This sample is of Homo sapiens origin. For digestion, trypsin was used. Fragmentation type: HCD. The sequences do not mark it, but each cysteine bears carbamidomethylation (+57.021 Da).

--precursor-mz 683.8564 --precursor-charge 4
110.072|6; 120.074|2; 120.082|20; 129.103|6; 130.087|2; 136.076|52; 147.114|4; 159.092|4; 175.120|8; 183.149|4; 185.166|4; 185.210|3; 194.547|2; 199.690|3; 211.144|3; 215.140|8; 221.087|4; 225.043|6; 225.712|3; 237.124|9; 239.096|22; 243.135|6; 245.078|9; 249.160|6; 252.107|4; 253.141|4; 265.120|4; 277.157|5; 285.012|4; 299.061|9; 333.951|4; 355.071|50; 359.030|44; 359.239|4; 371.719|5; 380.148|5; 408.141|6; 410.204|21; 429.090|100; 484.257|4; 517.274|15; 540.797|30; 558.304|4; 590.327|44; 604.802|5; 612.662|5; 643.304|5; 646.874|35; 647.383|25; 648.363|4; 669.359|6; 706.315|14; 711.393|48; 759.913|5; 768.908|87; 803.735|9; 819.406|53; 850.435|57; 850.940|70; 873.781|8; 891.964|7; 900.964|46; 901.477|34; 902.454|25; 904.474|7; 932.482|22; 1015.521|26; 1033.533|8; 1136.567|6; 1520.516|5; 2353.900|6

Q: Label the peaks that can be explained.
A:
| m/z | ion |
|---|---|
| 175.120 | y1 +R |
| 484.257 | y7^2+ |
| 540.797 | y8^2+ +L |
| 590.327 | y9^2+ +V |
| 646.874 | y10^2+ +L |
| 711.393 | y11^2+ +E |
| 768.908 | y12^2+ +D |
| 850.435 | y13^2+ +Y |
| 900.964 | y14^2+ +T |
| 1136.567 | y18^2+ |
| 803.735 | y19^3+ +H |
| 873.781 | y21^3+ +PI |
| 211.144 | b2 +IP |
| 819.406 | b7 |
| 410.204 | b7^2+ |
| 932.482 | b8 +I |
| 1033.533 | b9 +T |
| 517.274 | b9^2+ |
| 759.913 | y12-H2O^2+ |
| 891.964 | y14-H2O^2+ |
| 558.304 | b5-NH3 |
| 1015.521 | b9-H2O |
| 183.149 | a2 |
| 215.140 | internal IT |
| 237.124 | internal TY-CO |
| 243.135 | internal EL |
| 245.078 | internal ED |
| 265.120 | internal TY |
| 380.148 | internal TYD |
| 408.141 | internal YDE |
| 706.315 | internal PIHNED |
| 110.072 | imm H |
| 120.082 | imm F |
| 136.076 | imm Y |
| 850.940 | y13^2+ M+1 |

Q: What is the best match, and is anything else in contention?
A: IPIHNEDITYDELVLMMQRVFR (almost certain, 99%)

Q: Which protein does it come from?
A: Protein TFG (TFG, Q92734), residues 24 to 45.

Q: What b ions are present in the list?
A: b2, b7, b8 and b9.

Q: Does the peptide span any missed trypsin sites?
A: The enzyme failed to cut after R19, giving a count of 1.